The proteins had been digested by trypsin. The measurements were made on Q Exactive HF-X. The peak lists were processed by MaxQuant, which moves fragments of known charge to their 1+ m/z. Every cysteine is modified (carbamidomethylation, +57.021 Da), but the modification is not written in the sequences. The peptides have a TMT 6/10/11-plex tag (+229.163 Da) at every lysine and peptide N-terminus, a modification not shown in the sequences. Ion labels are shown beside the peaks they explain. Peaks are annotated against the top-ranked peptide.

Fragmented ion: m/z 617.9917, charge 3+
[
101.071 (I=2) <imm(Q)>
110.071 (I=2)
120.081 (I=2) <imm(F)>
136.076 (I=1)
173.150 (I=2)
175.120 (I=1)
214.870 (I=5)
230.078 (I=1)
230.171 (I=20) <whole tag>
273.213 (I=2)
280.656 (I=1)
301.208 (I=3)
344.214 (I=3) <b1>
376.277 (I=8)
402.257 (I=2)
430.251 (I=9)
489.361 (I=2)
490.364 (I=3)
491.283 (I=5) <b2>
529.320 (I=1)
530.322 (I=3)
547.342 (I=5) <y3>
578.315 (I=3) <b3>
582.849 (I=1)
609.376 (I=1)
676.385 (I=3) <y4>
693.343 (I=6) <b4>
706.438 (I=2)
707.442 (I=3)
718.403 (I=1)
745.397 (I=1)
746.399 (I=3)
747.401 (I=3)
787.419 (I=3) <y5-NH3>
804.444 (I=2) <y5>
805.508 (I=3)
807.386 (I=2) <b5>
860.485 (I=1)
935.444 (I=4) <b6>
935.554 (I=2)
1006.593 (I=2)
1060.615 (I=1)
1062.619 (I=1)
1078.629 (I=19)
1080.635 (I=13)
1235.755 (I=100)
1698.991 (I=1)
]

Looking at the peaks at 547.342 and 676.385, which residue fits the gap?
Observed difference: 129.043. Matching residue: glutamate (E). Residue mass: 129.043.

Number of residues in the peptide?
The peptide is 12 residues long.

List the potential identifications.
{"NFSDNQLQEGKN": "almost certain, 99%"}

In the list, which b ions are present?
b1, b2, b3, b4, b5 and b6.

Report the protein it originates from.
Transgelin-2 (TAGLN2, P37802), residues 161 to 172.

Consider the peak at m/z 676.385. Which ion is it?
At m/z 676.385: y4, corresponding to the last 4 residues (EGKN), charge 1+.